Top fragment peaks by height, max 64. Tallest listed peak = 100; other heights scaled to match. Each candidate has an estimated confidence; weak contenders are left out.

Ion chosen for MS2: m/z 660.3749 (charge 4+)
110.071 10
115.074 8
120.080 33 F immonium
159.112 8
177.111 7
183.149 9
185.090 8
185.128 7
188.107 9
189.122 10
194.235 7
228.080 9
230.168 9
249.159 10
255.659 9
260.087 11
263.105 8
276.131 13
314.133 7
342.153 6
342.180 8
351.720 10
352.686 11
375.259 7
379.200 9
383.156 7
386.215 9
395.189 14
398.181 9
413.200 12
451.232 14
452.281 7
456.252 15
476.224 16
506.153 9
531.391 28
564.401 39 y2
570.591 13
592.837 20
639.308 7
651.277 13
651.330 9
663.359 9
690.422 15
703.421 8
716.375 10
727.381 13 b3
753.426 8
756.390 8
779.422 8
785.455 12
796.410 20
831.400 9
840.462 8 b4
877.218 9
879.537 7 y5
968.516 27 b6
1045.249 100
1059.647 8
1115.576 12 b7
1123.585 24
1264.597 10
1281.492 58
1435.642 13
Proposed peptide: [TMTpro]-VC[Carbamidomethyl]YIAGFFLTVSPESVLK[TMTpro] - 90%
Mods: a TMTpro tag on the N-terminus, carbamidomethylation on C2 and a TMTpro tag on K18 | Error: -1.2 ppm | Bonds covered: 6 of 17 | Source protein: Adenosine kinase (ADK, P55263) | Protein positions: 181-198 | Taxon: Homo sapiens | Order not shown by the fragments: V1-Y3, A5-G6, F8-P13, E14-V16, L17-K18

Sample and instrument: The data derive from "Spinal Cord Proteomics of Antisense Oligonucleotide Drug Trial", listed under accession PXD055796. The sample derives from Homo sapiens. Experimental condition: run type: fraction series; material: spinal cord tissue; extract: high-pH reversed-phase peptide fraction; fraction: 56. Proteins were proteolysed with trypsin. MS2 spectra: HCD, acquired on Orbitrap Astral.